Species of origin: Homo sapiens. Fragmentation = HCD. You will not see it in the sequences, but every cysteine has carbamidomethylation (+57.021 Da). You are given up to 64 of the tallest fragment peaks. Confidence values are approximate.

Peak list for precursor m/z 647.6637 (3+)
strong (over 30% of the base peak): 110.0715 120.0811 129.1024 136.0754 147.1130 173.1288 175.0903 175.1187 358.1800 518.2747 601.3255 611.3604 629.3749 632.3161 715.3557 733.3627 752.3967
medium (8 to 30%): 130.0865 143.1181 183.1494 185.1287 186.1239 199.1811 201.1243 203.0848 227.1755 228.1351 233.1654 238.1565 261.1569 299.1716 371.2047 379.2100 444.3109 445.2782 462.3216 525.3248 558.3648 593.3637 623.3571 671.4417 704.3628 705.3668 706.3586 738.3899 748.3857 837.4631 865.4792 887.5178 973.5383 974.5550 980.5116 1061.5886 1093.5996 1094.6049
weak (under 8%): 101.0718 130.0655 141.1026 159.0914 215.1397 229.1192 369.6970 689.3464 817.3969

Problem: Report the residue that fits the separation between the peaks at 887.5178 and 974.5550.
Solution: They sit 87.0372 apart, and that matches serine (S) (residue mass 87.0320).

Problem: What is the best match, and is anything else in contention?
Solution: RVDFNTM(ox)SSTDLLNALK [high, 99%]

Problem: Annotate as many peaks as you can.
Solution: 147.11 is y1 +K; 445.28 is y4 +NAL; 558.36 is y5 +L; 671.44 is y6 +L; 887.52 is y8 +TD; 974.56 is y9 +S; 1061.59 is y10 +S; 371.20 is b3 +RVD; 518.27 is b4 +F; 632.32 is b5 +N; 733.36 is b6 +T; 129.10 is y1-H2O; 130.09 is y1-NH3; 120.08 is b2-NH3^2; 715.36 is b6-H2O; 358.18 is b6-H2O^2; 705.37 is a6; 299.17 is internal LNA

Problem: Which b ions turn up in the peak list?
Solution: b3, b4, b5 and b6.

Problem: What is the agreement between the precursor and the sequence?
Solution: Taking 647.6631 as the calculated m/z, the error equals +1.0 ppm.

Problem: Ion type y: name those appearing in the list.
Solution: y1, y4, y5, y6, y8, y9 and y10.